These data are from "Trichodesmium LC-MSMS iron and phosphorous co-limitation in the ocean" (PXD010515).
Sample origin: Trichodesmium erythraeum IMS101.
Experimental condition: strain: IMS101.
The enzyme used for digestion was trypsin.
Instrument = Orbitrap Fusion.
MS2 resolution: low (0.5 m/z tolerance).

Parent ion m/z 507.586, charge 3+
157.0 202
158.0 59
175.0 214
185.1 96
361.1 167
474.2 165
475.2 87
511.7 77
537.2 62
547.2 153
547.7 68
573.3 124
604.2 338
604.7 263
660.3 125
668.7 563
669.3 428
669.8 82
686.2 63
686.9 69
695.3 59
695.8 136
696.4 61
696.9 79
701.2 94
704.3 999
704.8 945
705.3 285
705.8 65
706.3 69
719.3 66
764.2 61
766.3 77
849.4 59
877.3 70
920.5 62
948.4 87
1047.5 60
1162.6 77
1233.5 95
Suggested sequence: unknown